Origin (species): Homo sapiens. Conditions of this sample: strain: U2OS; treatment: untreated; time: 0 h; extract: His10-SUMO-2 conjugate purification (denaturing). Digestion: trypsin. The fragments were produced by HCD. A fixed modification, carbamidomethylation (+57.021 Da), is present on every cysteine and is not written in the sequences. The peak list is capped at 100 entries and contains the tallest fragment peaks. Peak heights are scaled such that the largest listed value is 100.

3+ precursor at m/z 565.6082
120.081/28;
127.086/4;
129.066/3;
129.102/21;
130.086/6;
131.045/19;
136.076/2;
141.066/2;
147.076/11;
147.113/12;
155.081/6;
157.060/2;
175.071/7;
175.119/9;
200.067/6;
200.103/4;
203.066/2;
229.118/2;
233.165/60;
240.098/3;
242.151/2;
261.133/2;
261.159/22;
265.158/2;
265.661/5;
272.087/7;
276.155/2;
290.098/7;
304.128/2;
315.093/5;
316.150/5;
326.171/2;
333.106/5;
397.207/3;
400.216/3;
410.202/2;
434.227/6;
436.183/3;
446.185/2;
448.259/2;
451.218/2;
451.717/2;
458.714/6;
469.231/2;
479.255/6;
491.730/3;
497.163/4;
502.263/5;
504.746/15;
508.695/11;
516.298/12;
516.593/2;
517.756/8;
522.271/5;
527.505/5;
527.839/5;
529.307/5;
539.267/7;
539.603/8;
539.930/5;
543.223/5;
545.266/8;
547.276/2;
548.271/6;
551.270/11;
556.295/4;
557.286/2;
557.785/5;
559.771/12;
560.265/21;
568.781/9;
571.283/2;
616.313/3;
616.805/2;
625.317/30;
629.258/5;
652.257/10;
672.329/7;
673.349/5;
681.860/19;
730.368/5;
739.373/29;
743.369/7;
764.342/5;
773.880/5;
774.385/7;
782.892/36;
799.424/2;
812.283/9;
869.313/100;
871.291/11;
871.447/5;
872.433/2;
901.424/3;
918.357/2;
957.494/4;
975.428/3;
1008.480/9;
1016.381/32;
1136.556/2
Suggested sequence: (carb)-SSDLIQHQATHTGEK
Confidence: 99%
Modified residues: carbamylation on the N-terminus
Chemical formula: C69H111N23O27
Theoretical neutral mass: 1693.8020 Da
Mass error: +0.5 ppm
Matched intensity: 36%
Backbone bonds with an ion: 12 of 14
From protein: Zinc finger protein 629 (ZNF629, Q9UEG4)
Precursor neutral mass: 1693.803 Da
Peaks accounted for: [(782.892, "y14(2+)"), (625.317, "y11(2+)"), (739.373, "y13(2+)"), (129.102, "y1-18"), (560.265, "y10-17(2+)"), (681.860, "y12(2+)"), (131.045, "b1"), (504.746, "y9(2+)"), (147.113, "y1"), (559.771, "y10-18(2+)"), (568.781, "y10(2+)"), (1008.480, "y9"), (774.385, "y14-17(2+)"), (672.329, "y6"), (743.369, "y7"), (200.067, "b2-18"), (434.227, "y4"), (130.086, "y1-17"), (730.368, "y13-18(2+)"), (333.106, "b3"), (773.880, "y14-18(2+)"), (673.349, "y12-17(2+)"), (315.093, "b3-18"), (316.150, "y3-17"), (616.313, "y11-18(2+)"), (616.805, "y11-17(2+)"), (571.283, "y5"), (1136.556, "y10"), (446.185, "b4"), (276.155, "y2")]
Looks chimeric with: IFGCSECEK [z=2] - b2 261.159, y3 436.183, y5 652.257, y7 869.313, y8 1016.381